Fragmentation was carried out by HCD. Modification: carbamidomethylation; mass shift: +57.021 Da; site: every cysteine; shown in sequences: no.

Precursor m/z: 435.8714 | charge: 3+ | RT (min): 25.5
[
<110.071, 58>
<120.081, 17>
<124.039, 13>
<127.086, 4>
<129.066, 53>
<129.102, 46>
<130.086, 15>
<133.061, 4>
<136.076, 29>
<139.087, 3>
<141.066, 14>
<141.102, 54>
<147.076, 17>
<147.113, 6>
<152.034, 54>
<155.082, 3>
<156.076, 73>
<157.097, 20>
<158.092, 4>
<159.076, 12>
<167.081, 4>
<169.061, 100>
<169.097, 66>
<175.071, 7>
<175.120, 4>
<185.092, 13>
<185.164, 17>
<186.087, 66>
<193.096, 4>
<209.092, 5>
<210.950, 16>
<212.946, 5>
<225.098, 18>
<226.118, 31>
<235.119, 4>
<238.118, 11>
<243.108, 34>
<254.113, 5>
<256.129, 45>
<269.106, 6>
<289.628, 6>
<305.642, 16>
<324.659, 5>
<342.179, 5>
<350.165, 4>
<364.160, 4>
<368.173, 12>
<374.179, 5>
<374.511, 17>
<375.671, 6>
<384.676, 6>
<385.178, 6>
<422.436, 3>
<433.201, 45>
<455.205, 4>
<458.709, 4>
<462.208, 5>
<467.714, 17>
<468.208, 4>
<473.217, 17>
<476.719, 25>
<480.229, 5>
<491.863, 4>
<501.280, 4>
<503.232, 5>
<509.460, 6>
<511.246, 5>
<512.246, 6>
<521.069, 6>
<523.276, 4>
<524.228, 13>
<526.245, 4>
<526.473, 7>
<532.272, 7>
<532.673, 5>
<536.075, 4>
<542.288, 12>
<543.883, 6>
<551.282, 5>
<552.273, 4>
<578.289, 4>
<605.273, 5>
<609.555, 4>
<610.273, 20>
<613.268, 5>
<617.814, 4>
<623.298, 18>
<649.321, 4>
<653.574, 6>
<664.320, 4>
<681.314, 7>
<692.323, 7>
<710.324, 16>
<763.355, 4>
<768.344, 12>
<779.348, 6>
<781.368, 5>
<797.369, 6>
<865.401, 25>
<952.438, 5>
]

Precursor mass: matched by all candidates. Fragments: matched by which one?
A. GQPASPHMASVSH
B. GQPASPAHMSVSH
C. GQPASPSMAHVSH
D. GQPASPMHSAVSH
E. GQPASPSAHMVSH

E = GQPASPSAHMVSH. Looking at matched b and y ions, we get 11 for A, 11 for B, 12 for C, 11 for D and 14 for E.

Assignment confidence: very high
Peaks accounted for: y(1) = 156.076, y(2) = 243.108, y(3) = 342.179, y(4) = 473.217, y(5) = 610.273, y(5)++ = 305.642, y(6) = 681.314, y(7) = 768.344, y(7)++ = 384.676, y(8) = 865.401, y(8)++ = 433.201, y(9) = 952.438, y(9)++ = 476.719, y(11)+++ = 374.179, b(2) = 186.087, y(2)-H2O = 225.098, y(4)-H2O = 455.205, y(7)-H2O++ = 375.671, y(9)-H2O++ = 467.714, y(10)-H2O++ = 503.232, b(2)-NH3 = 169.061, a(2) = 158.092, internal PAS-H2O = 238.118, internal PAS = 256.129, internal HMV = 368.173, internal PSAHM = 524.228, internal PSAHMV = 623.298, imm. H = 110.071